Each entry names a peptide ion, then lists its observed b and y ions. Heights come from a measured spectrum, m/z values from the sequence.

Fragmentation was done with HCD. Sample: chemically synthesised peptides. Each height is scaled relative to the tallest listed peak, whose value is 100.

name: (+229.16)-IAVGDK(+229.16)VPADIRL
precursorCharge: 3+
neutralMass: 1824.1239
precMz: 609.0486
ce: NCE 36
x: [288.203,343.254,401.287,414.291,513.360,521.837,570.381,570.869,571.371,655.416,656.893,684.404,685.408,706.427,712.929,741.946,769.471]
abundance: [31,10,97,8,5,10,2,15,60,4,2,6,16,2,100,6,2]
label: ["y_2","b_1","y_3","b_2","b_3","b_6++","b_4","y_8++","b_7++","b_9++","y_10++","y_6","b_5","y_11++","b_10++","y_12++","b_11++"]

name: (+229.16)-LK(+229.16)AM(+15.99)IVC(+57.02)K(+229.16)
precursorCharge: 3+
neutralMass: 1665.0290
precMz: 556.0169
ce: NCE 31
x: [318.191,343.254,350.760,376.276,386.278,459.796,516.338,536.306,565.872,635.375,645.888,662.398,748.459,771.549,966.531,1031.669]
abundance: [5,23,35,47,34,67,89,100,72,73,10,26,43,5,9,4]
label: ["y_3++","b_1","b_2++","y_1","b_3++","b_4++","b_5++","y_2","b_6++","y_3","b_7++","y_7++","y_4","b_3","y_6","b_5"]

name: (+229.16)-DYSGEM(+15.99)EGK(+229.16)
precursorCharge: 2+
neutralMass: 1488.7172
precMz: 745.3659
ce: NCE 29
x: [345.197,376.276,433.297,508.260,562.340,573.271,595.292,652.314,709.375,781.357,838.418,895.439,928.392,982.471,1057.435,1145.535]
abundance: [82,14,100,44,21,5,36,11,39,65,5,28,6,25,45,42]
label: ["b_1","y_1","y_2","b_2","y_3","y_8++","b_3","b_4","y_4","b_5","y_5","y_6","b_6","y_7","b_7","y_8"]

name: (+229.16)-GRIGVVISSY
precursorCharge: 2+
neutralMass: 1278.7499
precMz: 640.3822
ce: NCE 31
x: [182.081,269.113,356.145,356.737,406.271,443.293,462.813,506.329,549.845,712.467,811.535,924.619,1011.651,1098.683]
abundance: [47,54,21,14,58,11,76,100,96,15,57,55,38,12]
label: ["y_1","y_2","y_3","b_5++","b_6++","b_2","b_7++","b_8++","b_9++","b_5","b_6","b_7","b_8","b_9"]

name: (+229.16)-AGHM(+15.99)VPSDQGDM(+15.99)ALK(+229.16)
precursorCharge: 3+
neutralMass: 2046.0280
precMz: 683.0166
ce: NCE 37
x: [245.184,248.147,301.207,321.665,354.220,358.229,371.199,376.276,419.726,489.360,495.288,520.755,560.397,561.787,584.785,642.323,653.829,670.809,707.432,741.392,744.326,822.459,879.481,1007.539,1040.503,1122.566,1168.562,1209.598,1306.651,1340.610]
abundance: [2,39,3,100,1,9,30,67,2,50,54,11,42,1,4,47,13,13,11,43,2,5,13,3,6,3,1,3,6,1]
label: ["y_2++","b_3++","b_1","b_4++","y_4++","b_2","b_5++","y_1","b_6++","y_2","b_3","b_8++","y_3","y_8++","b_9++","b_4","y_10++","b_11++","y_4","b_5","b_12++","y_5","y_6","y_7","b_8","y_8","b_9","y_9","y_10","b_11"]

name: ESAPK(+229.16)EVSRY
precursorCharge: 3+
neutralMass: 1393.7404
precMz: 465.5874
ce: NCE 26
x: [182.081,217.082,425.214,505.795,524.283,554.322,589.840,633.356,653.325]
abundance: [2,3,26,20,19,100,19,8,24]
label: ["y_1","b_2","y_3","y_6++","y_4","y_7++","y_8++","y_9++","y_5"]

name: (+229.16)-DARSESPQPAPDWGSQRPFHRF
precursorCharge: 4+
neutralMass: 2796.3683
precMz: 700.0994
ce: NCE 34
x: [286.671,322.187,330.187,345.197,352.187,394.709,416.234,438.225,459.246,478.234,486.751,510.585,537.783,550.780,566.294,599.307,606.315,634.825,659.334,699.010,703.367,716.847,740.865,765.373,780.384,788.410,800.892,818.400,826.070,833.905,849.418,862.416,875.442,905.932,961.974,1005.490,1100.553,1268.643]
abundance: [5,3,2,15,1,14,3,15,3,2,3,2,3,49,3,10,2,29,100,5,16,2,54,14,3,1,3,11,6,1,22,2,3,1,5,3,5,1]
label: ["b_3++","y_2","b_4++","b_1","y_5++","b_5++","b_2","b_6++","y_3","y_11+++","b_7++","y_12+++","y_8++","b_8++","y_9++","b_9++","y_4","b_10++","y_10++","b_17+++","y_5","y_11++","b_12++","y_12++","b_19+++","b_5","y_13++","y_21+++","b_20+++","b_13++","y_14++","b_14++","b_6","b_15++","y_16++","y_17++","b_8","b_10"]

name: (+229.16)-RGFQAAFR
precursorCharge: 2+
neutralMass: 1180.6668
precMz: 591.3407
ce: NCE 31
x: [175.119,322.187,359.714,386.271,395.232,430.751,443.293,464.262,504.285,718.420,739.389,789.457,796.410,860.494,1007.562]
abundance: [100,6,3,28,6,15,3,6,26,5,6,4,57,15,70]
label: ["y_1","y_2","b_4++","b_1","b_5++","b_6++","b_2","y_4","b_7++","b_4","y_6","b_5","y_7","b_6","b_7"]

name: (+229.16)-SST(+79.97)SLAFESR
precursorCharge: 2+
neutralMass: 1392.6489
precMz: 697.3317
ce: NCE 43
x: [175.119,262.151,317.202,391.194,404.234,538.262,609.299,672.280,722.383,785.364,809.415,856.401]
abundance: [61,100,31,5,11,9,11,3,8,2,14,4]
label: ["y_1","y_2","b_1","y_3","b_2","y_4","y_5","b_4","y_6","b_5","y_7","b_6"]

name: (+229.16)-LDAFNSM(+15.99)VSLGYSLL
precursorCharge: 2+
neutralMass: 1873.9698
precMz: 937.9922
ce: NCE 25
x: [245.186,332.218,529.318,552.303,665.387,676.387,752.419,790.430,877.462,1024.497,1123.566,1210.598,1323.682,1380.703,1543.766]
abundance: [17,12,10,10,12,13,15,31,21,50,100,44,56,38,13]
label: ["y_2","y_3","b_3","y_5","y_6","b_4","y_7","b_5","b_6","b_7","b_8","b_9","b_10","b_11","b_12"]

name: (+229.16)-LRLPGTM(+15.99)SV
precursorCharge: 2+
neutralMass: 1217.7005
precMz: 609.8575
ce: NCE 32
x: [118.086,205.118,343.254,352.154,355.250,383.760,434.284,453.201,499.355,507.802,551.318,607.276,612.439,720.360,766.514,867.561,876.461,1014.597]
abundance: [11,80,19,18,7,9,30,5,37,100,89,71,40,6,7,13,7,8]
label: ["y_1","y_2","b_1","y_3","b_4++","b_5++","b_6++","y_4","b_2","b_7++","b_8++","y_6","b_3","y_7","b_5","b_6","y_8","b_7"]

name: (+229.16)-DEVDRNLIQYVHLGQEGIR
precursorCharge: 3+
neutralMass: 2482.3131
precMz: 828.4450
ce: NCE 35
x: [175.119,288.203,345.197,345.224,422.722,455.249,474.240,479.743,504.783,536.285,573.308,592.827,602.326,656.857,659.347,688.335,738.388,772.431,787.922,856.452,898.500,909.490,912.994,1005.548,1008.559,1070.069,1098.566,1155.108,1171.622,1184.647,1299.680,1312.706,1412.765,1525.849,1574.838,1639.891]
abundance: [100,3,44,29,17,20,22,25,4,23,16,23,7,81,64,40,73,47,55,31,37,56,7,15,26,35,5,16,22,6,15,5,10,4,8,6]
label: ["y_1","y_2","b_1","y_3","b_5++","y_8++","b_2","b_6++","y_9++","b_7++","b_3","b_8++","y_5","b_9++","y_6","b_4","b_10++","y_7","b_11++","b_12++","y_15++","y_8","b_13++","y_17++","y_9","y_18++","b_17++","b_18++","y_10","b_8","y_11","b_9","y_12","y_13","b_11","y_14"]